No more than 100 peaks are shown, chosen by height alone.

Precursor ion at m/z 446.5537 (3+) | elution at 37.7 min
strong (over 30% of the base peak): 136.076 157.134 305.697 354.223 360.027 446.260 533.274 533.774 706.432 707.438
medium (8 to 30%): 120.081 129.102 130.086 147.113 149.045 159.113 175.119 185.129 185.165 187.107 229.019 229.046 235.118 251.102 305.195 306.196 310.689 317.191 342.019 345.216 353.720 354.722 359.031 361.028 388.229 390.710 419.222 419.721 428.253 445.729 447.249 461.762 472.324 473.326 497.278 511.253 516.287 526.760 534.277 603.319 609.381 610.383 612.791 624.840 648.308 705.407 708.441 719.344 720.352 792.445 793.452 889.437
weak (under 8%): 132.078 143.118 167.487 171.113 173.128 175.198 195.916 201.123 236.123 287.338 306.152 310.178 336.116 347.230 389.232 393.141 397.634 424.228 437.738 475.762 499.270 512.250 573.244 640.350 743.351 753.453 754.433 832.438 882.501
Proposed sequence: IGDYGLAHSNYK (confidence 99%)
PTMs: none
Elemental formula: C60H88N16O19
Error: -1.4 ppm
Backbone bonds with an ion: 11 of 11
Protein: Serine/threonine-protein kinase LMTK3 (LMTK3, Q96Q04)
Neutral mass: 1336.639 Da
Explained peaks:
y1 +K: 147.11
y2 +Y: 310.18
y3 +N: 424.23
y4 +S: 511.25
y5 +H: 648.31
y6 +A: 719.34
y7 +L: 832.44
y8 +G: 889.44
y9(2+) +Y: 526.76
y11(2+) +GD: 612.79
b2 +IG: 171.11
y1-18: 129.10
y1-17: 130.09
a2: 143.12
Imm-Y: 136.08
y6 isotope: 720.35

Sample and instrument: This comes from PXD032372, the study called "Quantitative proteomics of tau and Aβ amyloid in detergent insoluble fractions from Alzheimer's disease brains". Sample: Homo sapiens. The digest was prepared with trypsin. Instrument: Orbitrap Eclipse (fragmentation by HCD).